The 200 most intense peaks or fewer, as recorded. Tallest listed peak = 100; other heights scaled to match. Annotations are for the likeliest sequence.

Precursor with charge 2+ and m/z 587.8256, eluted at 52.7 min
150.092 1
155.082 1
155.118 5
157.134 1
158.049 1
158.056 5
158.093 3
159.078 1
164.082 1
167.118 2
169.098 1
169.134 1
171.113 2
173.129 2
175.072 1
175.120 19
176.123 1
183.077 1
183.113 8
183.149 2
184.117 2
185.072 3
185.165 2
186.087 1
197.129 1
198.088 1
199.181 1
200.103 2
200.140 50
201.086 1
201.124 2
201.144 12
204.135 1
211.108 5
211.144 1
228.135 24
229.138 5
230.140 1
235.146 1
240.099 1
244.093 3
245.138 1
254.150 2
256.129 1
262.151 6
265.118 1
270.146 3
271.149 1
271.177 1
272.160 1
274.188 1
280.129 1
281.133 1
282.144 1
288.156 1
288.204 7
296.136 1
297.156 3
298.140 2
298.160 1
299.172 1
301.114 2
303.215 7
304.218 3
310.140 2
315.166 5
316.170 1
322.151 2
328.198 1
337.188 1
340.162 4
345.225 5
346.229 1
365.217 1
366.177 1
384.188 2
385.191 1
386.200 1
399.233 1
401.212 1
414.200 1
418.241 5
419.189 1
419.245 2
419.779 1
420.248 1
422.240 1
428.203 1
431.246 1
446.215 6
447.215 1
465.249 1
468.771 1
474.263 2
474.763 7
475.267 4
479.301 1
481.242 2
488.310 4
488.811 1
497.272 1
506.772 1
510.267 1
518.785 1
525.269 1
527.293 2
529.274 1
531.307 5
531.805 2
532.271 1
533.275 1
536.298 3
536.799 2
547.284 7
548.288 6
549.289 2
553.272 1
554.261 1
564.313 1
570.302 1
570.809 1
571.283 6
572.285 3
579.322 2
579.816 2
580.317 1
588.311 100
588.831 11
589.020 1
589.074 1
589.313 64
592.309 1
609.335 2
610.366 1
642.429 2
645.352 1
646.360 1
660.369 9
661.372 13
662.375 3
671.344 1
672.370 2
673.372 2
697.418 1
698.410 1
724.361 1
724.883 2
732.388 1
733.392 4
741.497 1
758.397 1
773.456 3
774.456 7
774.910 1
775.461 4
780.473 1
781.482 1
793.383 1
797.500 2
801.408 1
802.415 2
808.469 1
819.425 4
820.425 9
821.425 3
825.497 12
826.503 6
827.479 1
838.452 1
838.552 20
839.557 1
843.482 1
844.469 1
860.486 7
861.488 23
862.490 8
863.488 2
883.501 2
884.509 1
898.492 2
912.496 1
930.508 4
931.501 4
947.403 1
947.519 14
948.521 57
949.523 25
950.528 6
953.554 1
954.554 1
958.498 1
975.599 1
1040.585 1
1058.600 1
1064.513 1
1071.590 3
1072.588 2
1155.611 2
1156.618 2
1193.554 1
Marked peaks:
a2	200.140
b2	228.135
y8	947.519
a2 13C	201.144
y5	660.369
y7	860.486
y4	547.284
y2	303.215
b2 13C	229.138
y3	418.241
b3	315.166
b2-NH3	211.108
y6	773.456
b3-H2O	297.156
internal LSS-H2O	270.146
b4-H2O	384.188
y3 13C	419.245
b3-NH3	298.140
y8^2+	474.263
b3 13C	316.170
b3-H2O 13C	298.160
internal LSS	288.156
b2 13C2	230.140
b4-H2O 13C	385.191
y4-H2O	529.274
internal LSS-H2O 13C	271.149
b5-H2O	497.272
y3 13C2	420.248
y3-NH3	401.212
Best candidate: NLSSLLEDRK
Assignment confidence: 0.99
PTMs: none
Molecular formula: C49H87N15O18
Explained intensity: 21%
Backbone bonds with an ion: 7 of 9
Protein's organism: Chlamydomonas reinhardtii

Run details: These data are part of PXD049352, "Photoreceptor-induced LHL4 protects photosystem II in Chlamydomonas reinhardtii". In terms of species, the sample is from Chlamydomonas reinhardtii. The study examines how the LHC-like protein LHL4, induced by UV-B and blue light photoreceptor signalling in Chlamydomonas reinhardtii, protects photosystem II under light stress. Crosslinking mass spectrometry was applied to LHL4-containing blue native gel bands from thylakoids to map its interaction with monomeric photosystem II core complexes. Proteins were proteolysed with trypsin. The instrument was Orbitrap Exploris 480.